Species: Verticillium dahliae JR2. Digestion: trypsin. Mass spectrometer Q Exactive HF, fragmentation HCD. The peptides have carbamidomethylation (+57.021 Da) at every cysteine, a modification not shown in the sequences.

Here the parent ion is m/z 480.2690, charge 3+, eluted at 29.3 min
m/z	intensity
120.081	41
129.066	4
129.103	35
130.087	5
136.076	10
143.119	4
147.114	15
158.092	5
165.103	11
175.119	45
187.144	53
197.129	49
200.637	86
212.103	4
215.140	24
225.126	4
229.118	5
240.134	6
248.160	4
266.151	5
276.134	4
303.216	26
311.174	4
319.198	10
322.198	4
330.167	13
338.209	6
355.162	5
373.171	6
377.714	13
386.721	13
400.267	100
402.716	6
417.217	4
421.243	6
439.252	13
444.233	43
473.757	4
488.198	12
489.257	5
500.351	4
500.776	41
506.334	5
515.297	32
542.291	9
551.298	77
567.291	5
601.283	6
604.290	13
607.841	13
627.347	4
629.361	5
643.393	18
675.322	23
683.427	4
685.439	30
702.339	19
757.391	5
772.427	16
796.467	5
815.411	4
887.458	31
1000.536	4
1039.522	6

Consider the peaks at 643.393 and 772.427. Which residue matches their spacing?
The spacing comes out at 129.034. That corresponds to glutamate (E), residue mass 129.043.

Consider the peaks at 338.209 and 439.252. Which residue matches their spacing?
Gap 101.043: threonine (T), residue mass 101.048.

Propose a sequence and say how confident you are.
(-17.03)-QLLTLDEKDPKR (confidence 99%)

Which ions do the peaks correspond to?
175.119 [y1]; 303.216 [y2]; 400.267 [y3]; 200.637 [y3^2]; 515.297 [y4]; 643.393 [y5]; 322.198 [y5^2]; 772.427 [y6]; 386.721 [y6^2]; 887.458 [y7]; 444.233 [y7^2]; 1000.536 [y8]; 500.776 [y8^2]; 551.298 [y9^2]; 607.841 [y10^2]; 225.126 [b2]; 338.209 [b3]; 439.252 [b4]; 1039.522 [b9]; 158.092 [y1-17]; 377.714 [y6-18^2]; 542.291 [y9-18^2]; 421.243 [b4-18]; 197.129 [a2]; 187.144 [int LT-28]; 215.140 [int LT]; 229.118 [int LD]; 330.167 [int TLD]; 355.162 [int DEK-18]; 373.171 [int DEK]; 488.198 [int DEKD]